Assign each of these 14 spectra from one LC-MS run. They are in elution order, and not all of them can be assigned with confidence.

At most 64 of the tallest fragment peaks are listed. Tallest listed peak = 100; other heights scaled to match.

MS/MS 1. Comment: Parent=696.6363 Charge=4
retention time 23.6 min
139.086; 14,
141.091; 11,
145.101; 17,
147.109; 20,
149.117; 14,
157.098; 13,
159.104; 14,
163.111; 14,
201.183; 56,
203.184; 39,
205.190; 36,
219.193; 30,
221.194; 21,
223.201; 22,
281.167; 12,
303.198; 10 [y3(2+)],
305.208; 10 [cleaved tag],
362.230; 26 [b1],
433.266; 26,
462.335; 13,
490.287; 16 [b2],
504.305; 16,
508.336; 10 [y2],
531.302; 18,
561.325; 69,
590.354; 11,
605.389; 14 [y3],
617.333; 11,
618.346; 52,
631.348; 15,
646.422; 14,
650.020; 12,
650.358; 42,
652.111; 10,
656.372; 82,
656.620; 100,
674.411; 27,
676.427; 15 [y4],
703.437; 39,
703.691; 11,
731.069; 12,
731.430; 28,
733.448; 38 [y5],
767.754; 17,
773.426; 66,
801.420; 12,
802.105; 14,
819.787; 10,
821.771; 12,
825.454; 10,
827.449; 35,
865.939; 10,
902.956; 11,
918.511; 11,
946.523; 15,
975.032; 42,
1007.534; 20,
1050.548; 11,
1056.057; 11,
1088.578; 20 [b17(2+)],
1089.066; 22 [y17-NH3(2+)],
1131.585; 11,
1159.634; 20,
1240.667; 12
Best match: (itraq8)-GQPGVMGFPGPK(itraq8)GNDGAPGK(itraq8) at M+3 - 55%; else (itraq8)-GQPGVMGFPGPK(itraq8)GN(deam)DGAPGK(itraq8) at M+2 - 10%
The 1 Da shift has two readings: isotope or deamidation.

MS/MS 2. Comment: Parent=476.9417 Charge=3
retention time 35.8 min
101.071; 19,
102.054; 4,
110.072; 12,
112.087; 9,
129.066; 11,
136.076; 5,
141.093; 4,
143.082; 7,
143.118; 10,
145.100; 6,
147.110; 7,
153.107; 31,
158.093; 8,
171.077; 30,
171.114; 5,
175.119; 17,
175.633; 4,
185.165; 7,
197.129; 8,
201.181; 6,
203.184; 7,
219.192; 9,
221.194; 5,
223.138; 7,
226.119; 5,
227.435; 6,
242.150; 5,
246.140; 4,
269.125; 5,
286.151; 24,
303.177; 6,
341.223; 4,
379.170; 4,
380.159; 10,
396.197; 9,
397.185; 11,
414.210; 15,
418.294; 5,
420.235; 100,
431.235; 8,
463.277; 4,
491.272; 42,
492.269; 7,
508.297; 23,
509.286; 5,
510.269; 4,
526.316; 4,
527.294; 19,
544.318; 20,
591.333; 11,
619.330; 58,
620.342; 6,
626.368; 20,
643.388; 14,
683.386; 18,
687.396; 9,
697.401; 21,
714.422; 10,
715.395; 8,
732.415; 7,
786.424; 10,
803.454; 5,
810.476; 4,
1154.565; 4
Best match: unassigned

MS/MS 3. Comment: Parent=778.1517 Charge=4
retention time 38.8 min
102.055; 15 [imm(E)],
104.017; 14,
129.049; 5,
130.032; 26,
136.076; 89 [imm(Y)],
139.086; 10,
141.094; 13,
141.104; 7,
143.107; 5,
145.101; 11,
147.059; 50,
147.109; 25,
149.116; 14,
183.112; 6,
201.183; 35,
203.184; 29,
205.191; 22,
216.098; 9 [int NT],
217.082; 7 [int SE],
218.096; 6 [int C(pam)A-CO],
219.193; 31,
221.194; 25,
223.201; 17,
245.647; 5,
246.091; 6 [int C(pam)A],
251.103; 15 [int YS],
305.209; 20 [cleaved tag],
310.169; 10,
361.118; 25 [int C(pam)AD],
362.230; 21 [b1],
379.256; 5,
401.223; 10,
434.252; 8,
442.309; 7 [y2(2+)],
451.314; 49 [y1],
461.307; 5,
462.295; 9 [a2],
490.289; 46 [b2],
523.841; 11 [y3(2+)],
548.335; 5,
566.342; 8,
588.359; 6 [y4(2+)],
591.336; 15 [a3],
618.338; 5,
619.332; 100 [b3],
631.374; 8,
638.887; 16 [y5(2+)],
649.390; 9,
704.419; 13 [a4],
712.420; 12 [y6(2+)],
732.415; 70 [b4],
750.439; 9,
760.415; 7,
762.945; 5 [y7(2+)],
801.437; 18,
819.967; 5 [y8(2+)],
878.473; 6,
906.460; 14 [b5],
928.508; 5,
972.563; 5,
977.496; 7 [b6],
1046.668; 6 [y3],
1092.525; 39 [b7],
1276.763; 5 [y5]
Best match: (itraq8)-GQELC(pam)ADYSENTFTEYK(itraq8)K(itraq8) - 90%
Mods: an iTRAQ 8-plex tag on the N-terminus, propionamide on C5, an iTRAQ 8-plex tag on K17 and an iTRAQ 8-plex tag on K18
Molecular formula: C116[13C]21H213N32[15N]3O44S
Calculated mass: 3108.5842 Da
Precursor error: -2.1 ppm
Share of listed intensity explained: 58%
Bonds covered: 15 of 17

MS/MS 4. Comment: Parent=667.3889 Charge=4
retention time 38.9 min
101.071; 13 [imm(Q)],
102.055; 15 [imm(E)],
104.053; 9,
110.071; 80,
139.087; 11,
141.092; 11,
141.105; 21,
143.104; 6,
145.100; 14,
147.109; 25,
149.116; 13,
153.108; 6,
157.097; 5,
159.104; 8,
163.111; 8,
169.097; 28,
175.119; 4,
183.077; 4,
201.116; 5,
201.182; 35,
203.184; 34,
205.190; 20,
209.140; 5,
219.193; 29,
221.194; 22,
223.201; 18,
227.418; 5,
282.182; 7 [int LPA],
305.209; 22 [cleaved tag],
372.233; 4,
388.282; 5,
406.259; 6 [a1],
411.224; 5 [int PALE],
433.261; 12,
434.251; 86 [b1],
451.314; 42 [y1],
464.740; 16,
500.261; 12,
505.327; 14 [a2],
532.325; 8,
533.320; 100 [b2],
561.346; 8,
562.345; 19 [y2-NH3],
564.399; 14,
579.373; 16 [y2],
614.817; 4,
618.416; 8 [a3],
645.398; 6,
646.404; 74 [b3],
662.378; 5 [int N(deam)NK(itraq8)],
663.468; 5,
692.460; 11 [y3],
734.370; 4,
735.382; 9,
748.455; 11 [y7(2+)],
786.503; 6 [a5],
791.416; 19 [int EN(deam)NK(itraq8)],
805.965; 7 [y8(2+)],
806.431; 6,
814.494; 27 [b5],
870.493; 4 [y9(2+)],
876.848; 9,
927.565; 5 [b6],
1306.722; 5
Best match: (itraq8)-EVLPALEN(deam)NK(itraq8)EQIQK(itraq8) - 90%; else (itraq8)-EVLPALENN(deam)K(itraq8)EQIQK(itraq8) - 10%
The doubt is over which residue is modified.
Mods: an iTRAQ 8-plex tag on the N-terminus, deamidation on N8, an iTRAQ 8-plex tag on K10 and an iTRAQ 8-plex tag on K15
Molecular formula: C97[13C]21H200N29[15N]3O36
Calculated mass: 2665.5419 Da
Precursor error: -5.8 ppm
Share of listed intensity explained: 48%
Bonds covered: 10 of 14

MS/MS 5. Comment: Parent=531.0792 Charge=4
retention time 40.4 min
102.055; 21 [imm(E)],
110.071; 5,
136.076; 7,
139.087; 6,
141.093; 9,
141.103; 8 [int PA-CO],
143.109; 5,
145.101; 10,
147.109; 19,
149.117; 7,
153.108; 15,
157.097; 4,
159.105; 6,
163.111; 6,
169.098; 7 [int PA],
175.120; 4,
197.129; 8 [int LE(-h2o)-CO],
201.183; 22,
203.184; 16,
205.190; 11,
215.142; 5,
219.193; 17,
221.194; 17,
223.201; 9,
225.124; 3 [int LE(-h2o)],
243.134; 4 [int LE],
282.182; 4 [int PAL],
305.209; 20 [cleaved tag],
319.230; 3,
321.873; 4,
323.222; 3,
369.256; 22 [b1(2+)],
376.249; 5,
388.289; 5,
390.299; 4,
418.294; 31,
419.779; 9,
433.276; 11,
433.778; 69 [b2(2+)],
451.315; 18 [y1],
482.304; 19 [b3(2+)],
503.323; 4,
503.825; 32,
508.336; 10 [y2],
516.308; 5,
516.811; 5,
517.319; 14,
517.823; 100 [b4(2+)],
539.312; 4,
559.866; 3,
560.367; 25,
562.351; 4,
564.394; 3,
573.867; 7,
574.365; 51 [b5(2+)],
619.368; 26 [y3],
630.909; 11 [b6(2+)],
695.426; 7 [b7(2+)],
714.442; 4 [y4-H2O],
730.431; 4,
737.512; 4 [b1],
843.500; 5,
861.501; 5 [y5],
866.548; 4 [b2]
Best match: (itraq8)-K(itraq8)EPALLELE(-h2o)GK(itraq8) - 90%
Mods: an iTRAQ 8-plex tag on the N-terminus, an iTRAQ 8-plex tag on K1, dehydration on E9 and an iTRAQ 8-plex tag on K11
Molecular formula: C76[13C]21H165N22[15N]3O26
Calculated mass: 2120.2973 Da
Precursor error: -4.5 ppm
Share of listed intensity explained: 52%
Bonds covered: 10 of 10

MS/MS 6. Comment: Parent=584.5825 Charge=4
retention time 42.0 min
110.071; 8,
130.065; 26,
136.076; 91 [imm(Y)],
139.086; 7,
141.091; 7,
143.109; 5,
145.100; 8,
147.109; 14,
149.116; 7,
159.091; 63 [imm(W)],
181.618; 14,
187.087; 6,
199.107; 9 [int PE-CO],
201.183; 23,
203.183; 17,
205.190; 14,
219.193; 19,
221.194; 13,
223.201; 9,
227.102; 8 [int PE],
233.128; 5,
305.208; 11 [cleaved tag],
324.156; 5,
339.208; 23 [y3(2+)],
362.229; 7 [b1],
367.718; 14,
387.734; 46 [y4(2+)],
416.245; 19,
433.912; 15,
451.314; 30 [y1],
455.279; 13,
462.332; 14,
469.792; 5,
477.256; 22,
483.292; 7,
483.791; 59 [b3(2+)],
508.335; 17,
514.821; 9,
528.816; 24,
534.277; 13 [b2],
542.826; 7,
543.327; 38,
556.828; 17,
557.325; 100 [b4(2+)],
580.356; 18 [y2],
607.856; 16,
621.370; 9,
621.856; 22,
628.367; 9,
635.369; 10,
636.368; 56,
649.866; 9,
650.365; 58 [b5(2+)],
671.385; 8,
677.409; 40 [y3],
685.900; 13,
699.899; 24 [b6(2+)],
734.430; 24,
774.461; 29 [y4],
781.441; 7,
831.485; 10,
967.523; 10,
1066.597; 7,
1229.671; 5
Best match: (itraq8)-GD(cam)K(itraq8)FWVYPPEK(itraq8) - 70%

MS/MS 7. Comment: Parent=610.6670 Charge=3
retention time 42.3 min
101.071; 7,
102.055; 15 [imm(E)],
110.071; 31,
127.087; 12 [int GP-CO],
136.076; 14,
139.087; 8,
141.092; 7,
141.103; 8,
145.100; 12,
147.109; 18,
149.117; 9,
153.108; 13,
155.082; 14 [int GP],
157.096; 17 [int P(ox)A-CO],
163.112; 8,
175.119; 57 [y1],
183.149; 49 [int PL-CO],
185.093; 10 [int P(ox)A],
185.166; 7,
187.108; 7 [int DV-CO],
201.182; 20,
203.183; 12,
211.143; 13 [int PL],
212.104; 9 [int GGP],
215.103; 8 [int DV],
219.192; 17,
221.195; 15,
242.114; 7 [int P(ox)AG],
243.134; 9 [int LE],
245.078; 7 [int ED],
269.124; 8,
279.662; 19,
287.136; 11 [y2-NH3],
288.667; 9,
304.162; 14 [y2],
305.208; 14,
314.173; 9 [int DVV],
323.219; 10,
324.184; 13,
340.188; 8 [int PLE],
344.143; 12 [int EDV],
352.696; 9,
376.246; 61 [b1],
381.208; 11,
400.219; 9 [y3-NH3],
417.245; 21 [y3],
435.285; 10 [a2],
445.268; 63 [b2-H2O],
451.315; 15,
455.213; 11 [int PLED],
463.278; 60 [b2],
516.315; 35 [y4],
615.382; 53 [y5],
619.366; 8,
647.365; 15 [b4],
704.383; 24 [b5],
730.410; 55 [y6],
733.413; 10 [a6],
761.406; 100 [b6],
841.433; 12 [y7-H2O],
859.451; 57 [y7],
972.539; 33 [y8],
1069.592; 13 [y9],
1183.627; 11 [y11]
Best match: (itraq8)-ASP(ox)AGGPLEDVVIER - 75%

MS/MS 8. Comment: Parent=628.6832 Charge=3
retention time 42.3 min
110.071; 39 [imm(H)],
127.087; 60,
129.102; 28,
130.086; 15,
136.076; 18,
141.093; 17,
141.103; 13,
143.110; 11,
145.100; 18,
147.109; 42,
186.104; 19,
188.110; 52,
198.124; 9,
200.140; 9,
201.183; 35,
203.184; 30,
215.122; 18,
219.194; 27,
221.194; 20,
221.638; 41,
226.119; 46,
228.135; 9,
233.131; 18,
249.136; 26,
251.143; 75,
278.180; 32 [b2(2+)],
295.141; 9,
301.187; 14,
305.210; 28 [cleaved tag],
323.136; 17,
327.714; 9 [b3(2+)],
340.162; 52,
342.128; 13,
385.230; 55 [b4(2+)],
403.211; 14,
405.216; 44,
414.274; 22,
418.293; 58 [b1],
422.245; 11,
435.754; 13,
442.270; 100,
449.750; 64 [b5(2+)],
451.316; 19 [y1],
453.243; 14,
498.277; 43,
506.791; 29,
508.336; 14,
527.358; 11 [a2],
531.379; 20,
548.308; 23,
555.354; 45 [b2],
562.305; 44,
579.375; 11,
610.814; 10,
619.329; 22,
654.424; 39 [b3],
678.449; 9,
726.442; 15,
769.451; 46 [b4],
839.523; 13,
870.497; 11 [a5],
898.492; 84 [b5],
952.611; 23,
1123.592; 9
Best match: (itraq8)-IHVDQ(deam)MHQHK(itraq8) at M+2 - 80%; else (itraq8)-IHVDQMHQHK(itraq8) at M+3 - 10%
The 1 Da shift has two readings: isotope or deamidation.

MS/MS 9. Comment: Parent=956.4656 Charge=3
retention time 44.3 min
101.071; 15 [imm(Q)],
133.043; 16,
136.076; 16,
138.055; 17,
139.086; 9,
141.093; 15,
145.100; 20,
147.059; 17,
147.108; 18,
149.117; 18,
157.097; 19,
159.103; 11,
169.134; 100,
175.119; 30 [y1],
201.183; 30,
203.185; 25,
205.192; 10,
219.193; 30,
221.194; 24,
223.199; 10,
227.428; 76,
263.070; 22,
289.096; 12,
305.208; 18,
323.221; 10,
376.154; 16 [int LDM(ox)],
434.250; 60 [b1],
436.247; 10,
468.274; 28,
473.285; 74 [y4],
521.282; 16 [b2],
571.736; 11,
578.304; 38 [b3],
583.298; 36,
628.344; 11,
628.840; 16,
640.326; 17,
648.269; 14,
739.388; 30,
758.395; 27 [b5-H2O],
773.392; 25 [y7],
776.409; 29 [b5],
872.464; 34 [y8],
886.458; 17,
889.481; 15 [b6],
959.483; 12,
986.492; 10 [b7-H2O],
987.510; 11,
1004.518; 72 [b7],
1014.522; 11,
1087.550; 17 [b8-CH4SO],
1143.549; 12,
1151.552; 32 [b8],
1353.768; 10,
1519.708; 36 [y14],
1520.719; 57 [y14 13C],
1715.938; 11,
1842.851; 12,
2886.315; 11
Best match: (itraq8)-ESGPTLDM(ox)PVPSSFNDVGQDGQLR at M+1 - 98%
Mods: an iTRAQ 8-plex tag on the N-terminus and oxidation on M8
Molecular formula: C114[13C]7H192N33[15N]O44S
Calculated mass: 2865.3758 Da
Share of listed intensity explained: 42%
Bonds covered: 12 of 23

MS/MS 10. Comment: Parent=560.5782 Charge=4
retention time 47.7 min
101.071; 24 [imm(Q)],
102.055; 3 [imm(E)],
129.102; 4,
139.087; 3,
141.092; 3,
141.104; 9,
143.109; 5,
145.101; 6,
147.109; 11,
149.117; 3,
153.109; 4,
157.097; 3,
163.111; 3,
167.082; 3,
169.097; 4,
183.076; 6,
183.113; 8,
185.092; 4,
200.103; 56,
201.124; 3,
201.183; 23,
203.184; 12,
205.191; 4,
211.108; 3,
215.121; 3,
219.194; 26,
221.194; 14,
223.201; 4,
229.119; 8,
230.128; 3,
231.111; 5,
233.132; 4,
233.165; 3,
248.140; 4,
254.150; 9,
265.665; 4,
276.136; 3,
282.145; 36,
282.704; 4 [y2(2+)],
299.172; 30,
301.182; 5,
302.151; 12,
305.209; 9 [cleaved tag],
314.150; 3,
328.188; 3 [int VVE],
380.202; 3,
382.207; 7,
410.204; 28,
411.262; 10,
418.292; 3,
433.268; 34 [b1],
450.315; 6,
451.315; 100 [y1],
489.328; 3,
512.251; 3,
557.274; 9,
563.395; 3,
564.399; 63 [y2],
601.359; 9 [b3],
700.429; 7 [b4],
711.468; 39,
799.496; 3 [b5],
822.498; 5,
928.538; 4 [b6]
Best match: (itraq8)-QPAVVEVAPSFSSALK(itraq8) at M+1 - 90%
Mods: an iTRAQ 8-plex tag on the N-terminus and an iTRAQ 8-plex tag on K16
Molecular formula: C88[13C]14H168N24[15N]2O29
Calculated mass: 2237.2881 Da
Share of listed intensity explained: 36%
Bonds covered: 7 of 15

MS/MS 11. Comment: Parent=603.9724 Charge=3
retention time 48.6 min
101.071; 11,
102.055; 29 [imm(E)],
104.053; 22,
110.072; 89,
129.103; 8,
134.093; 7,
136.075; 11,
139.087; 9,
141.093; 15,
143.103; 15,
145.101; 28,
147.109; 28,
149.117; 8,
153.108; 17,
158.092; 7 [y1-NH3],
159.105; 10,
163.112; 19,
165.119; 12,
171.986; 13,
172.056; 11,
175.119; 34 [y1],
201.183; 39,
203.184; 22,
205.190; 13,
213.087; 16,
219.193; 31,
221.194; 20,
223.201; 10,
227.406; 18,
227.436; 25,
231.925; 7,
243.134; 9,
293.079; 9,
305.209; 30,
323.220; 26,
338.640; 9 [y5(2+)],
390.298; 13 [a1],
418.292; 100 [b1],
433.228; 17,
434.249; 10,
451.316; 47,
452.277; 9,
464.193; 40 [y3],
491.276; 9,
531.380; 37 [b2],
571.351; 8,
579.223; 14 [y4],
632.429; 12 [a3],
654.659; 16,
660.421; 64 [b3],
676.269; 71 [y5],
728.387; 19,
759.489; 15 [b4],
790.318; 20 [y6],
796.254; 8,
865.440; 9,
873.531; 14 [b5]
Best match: (itraq8)-ILEVNFNPDC(cam)ER - 99%
Mods: an iTRAQ 8-plex tag on the N-terminus and carbamidomethylation on C10
Molecular formula: C71[13C]7H124N21[15N]O25S
Calculated mass: 1808.9034 Da
Precursor error: -4.4 ppm
Share of listed intensity explained: 39%
Bonds covered: 10 of 11

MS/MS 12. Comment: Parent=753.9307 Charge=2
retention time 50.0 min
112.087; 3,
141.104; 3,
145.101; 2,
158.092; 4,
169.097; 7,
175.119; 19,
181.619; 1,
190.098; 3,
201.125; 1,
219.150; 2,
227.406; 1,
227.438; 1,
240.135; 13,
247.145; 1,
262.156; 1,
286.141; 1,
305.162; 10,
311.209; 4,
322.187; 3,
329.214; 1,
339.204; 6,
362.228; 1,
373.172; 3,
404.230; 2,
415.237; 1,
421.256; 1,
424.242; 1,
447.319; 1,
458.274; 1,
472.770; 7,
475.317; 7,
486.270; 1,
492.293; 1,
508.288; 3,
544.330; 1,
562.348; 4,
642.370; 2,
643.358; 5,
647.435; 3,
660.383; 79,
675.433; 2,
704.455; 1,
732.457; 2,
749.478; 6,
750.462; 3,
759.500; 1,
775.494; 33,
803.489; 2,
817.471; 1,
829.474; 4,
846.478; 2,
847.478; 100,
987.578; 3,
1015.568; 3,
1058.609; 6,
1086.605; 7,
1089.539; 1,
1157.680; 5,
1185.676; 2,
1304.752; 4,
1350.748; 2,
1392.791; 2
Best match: no peptide assigned

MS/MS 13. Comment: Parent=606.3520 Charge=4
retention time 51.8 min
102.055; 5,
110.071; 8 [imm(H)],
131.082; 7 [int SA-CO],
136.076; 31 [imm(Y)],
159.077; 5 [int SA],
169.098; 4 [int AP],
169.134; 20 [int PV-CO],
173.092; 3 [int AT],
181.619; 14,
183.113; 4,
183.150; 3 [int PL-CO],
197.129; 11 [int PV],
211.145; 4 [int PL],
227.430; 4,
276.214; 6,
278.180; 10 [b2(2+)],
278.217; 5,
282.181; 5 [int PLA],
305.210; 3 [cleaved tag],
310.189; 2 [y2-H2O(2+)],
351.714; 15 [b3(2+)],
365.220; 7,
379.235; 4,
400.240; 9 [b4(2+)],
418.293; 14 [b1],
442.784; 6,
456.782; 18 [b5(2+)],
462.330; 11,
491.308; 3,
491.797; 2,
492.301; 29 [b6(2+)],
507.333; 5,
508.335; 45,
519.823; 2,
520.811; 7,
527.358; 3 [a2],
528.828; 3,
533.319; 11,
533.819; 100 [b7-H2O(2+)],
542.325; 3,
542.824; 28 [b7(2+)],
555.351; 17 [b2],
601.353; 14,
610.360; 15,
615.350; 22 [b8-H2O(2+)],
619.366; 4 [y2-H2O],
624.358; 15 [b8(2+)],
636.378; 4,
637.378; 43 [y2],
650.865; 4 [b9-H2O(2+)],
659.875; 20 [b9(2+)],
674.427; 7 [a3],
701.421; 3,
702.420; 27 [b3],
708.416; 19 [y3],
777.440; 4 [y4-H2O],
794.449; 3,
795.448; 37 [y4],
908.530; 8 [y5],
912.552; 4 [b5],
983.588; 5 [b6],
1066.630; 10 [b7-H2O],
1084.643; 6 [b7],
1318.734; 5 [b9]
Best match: (itraq8)-IHFPLATYAPVISAE(cam)K(itraq8) - 90%
Mods: an iTRAQ 8-plex tag on the N-terminus, carbamidomethylation on E15 and an iTRAQ 8-plex tag on K16
Molecular formula: C100[13C]14H180N26[15N]2O29
Calculated mass: 2421.3881 Da
Precursor error: -3.8 ppm
Share of listed intensity explained: 76%
Bonds covered: 13 of 15

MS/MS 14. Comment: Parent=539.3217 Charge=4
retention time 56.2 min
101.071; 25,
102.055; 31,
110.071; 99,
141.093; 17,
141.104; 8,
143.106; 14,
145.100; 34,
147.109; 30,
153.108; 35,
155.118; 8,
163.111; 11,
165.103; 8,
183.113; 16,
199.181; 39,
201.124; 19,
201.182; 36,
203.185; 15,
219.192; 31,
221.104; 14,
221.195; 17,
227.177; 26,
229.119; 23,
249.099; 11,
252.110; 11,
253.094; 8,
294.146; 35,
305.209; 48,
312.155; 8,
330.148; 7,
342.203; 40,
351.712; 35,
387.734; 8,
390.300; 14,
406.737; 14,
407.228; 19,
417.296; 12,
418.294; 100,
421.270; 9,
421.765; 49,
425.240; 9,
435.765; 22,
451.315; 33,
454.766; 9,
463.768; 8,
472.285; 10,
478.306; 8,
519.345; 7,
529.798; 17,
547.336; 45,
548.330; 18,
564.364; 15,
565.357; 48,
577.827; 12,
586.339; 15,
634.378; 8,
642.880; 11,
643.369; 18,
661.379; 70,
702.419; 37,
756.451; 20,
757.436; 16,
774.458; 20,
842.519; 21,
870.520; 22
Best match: none found

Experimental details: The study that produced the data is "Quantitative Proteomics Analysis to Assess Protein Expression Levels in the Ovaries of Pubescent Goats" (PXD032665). The sample was obtained from Capra hircus. Sample details: strain: Anhui white goat; material: ovary; itraq mix: prepubertal and pubertal ovaries. Proteolysis was carried out with trypsin. Analysis was carried out on Q Exactive HF.